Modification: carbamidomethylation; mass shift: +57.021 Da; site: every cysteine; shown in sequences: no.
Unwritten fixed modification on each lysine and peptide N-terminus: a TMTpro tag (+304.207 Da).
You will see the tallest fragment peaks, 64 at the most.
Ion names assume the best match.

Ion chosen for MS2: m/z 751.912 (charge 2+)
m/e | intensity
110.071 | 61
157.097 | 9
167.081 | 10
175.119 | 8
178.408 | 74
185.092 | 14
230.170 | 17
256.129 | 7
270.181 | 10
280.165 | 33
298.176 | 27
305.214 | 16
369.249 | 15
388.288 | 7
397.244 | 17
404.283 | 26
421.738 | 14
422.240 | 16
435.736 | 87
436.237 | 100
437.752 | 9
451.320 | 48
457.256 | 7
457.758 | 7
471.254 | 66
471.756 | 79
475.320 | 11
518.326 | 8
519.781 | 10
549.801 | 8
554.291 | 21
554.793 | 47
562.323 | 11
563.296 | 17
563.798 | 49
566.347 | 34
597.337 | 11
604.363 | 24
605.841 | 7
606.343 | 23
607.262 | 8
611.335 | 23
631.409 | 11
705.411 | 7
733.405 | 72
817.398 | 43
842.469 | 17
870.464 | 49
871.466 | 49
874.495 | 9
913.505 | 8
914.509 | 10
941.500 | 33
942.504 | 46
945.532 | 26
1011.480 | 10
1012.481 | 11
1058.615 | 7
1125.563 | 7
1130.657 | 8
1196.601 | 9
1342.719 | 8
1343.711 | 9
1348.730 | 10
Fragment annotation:
110.071	imm(H)
256.129	internal APS
280.165	internal PSI-H2O
298.176	internal PSI
305.214	tag ion
397.244	internal PSIV
404.283	b1+
435.736	b5++
471.254	b6++
475.320	b2+
519.781	b7++
554.291	b8-H2O++
562.323	y5+
563.296	b8++
604.363	b3+
705.411	a4+
733.405	b4+
842.469	a5+
870.464	b5+
871.466	b5+ M+1
913.505	a6+
941.500	b6+
Suggested sequence: VAEEHAPSIVF, probability 99%
Elemental formula: C63[13C]7H108N14[15N]2O20
Theoretical neutral mass: 1501.8101 Da
Backbone bonds with an ion: 8 of 10
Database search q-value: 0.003
Source protein: 26S proteasome regulatory subunit 4 (PSMC1, P62191)
Protein positions: 273-283
Cleavage: one end was not made by the enzyme

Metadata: Sample origin: Homo sapiens. The protease used was trypsin. The spectra come from Orbitrap Fusion Lumos, and fragmentation was by HCD.